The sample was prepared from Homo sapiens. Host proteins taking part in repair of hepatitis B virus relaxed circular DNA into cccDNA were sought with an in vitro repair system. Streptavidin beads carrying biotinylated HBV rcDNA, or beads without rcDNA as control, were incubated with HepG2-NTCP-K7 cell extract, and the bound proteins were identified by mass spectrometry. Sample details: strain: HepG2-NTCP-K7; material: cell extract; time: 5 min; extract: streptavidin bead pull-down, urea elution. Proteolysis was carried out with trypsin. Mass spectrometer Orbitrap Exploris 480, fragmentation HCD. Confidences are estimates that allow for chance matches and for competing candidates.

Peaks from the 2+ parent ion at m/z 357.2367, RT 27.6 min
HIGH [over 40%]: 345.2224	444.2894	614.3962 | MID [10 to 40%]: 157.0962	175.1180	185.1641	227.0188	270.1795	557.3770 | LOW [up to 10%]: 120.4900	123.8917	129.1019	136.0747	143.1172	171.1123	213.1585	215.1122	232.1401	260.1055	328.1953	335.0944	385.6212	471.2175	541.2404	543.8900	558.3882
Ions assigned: 175.1180 [y1 +R] | 232.1401 [y2 +G] | 345.2224 [y3 +I] | 444.2894 [y4 +V] | 557.3770 [y5 +L] | 614.3962 [y6 +G] | 157.0962 [b2 +VG] | 270.1795 [b3 +L] | 215.1122 [y2-NH3] | 328.1953 [y3-NH3] | 129.1019 [a2] | 143.1172 [internal GL-CO] | 171.1123 [internal GL] | 185.1641 [internal LV-CO] | 213.1585 [internal LV]
What it could be:
1. VGLVIGR: possible, 50%
2. VGIVIGR: possible, 50%
The I/L forms fit the peaks equally well.
Neutral mass: 712.459 Da